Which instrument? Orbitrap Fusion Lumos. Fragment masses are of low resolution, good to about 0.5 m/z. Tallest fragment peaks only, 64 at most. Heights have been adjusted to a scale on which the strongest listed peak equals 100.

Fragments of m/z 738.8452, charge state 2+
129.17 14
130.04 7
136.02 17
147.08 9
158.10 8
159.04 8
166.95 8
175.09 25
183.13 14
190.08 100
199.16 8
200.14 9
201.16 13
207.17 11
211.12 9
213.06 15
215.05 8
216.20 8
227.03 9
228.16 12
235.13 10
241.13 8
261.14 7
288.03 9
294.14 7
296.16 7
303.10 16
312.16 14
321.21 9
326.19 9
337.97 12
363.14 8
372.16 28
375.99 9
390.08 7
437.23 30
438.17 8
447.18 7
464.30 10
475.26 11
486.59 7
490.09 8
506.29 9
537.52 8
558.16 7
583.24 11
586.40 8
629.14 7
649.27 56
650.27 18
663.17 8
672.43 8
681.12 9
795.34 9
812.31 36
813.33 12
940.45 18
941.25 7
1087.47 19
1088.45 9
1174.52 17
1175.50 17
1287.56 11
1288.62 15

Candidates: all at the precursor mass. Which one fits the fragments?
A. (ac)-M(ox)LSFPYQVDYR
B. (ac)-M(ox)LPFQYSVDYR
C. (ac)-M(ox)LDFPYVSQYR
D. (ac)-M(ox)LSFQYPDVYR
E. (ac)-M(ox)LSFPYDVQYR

D
Looking at matched b and y ions, we get 10 for A, 6 for B, 7 for C, 13 for D and 10 for E.

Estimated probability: 99%
Peak identities: {"y1 +R": 175.09, "y3 +VY": 437.23, "y5 +PD": 649.27, "y6 +Y": 812.31, "y7 +Q": 940.45, "y8 +F": 1087.47, "y9 +S": 1174.52, "y10 +L": 1287.56, "b1 +(ac)-M(ox)": 190.08, "b2 +L": 303.10, "b3 +S": 390.08, "y1-NH3": 158.10, "y2-NH3": 321.21, "y6-NH3": 795.34, "b3-H2O": 372.16, "immonium Y": 136.02, "y3 M+1": 438.17, "y5 M+1": 650.27, "y6 M+1": 813.33, "y7 M+1": 941.25, "y8 M+1": 1088.45}